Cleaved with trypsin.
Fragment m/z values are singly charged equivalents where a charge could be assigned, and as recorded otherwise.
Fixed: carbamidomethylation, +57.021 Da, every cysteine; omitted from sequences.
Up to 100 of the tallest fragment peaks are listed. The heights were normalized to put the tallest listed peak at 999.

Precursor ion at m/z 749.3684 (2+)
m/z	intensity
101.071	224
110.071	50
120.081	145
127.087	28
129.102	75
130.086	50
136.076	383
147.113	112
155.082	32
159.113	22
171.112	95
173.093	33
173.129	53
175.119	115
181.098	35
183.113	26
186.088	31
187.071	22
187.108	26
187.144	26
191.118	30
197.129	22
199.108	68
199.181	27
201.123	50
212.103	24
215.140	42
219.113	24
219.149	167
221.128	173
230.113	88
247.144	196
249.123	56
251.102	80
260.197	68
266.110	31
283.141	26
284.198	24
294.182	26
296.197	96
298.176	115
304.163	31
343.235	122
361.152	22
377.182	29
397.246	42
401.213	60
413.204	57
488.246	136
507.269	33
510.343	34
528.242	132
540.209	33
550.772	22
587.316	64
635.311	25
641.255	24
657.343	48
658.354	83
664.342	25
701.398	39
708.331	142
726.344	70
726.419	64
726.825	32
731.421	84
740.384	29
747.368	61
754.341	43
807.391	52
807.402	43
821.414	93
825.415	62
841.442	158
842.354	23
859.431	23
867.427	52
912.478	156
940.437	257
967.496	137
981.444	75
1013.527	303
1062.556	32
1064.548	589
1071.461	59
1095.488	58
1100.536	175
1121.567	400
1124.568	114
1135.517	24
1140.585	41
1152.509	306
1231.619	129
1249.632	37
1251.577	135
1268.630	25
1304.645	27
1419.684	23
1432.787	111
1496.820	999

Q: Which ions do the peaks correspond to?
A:
- 136.076: immonium Y
- 1152.509: y10+
- 247.144: b2+
- 219.149: a2+
- 120.081: immonium F
- 488.246: y4+
- 1251.577: y11+
- 175.119: y1+
- 821.414: y7+
- 658.354: y6+
- 981.444: y8+
- 587.316: y5+
- 401.213: y3+
- 1095.488: y9+
- 413.204: VSPE internal
- 304.163: y2+

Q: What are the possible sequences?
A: {"VFVGNCYAVSPER": "probable"}

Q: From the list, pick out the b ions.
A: b2.

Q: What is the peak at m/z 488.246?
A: The peak at m/z 488.246 comes from y4+, that is, the last 4 residues (SPER), charge 1+.

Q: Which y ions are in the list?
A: y1, y2, y3, y4, y5, y6, y7, y8, y9, y10 and y11.

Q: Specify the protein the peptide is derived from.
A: Protein AUXIN SIGNALING F-BOX 2-like (LOC104222274, A0A1U7WAV2, Nicotiana sylvestris), residues 50 to 62; it is shared, with other genes numbering 1.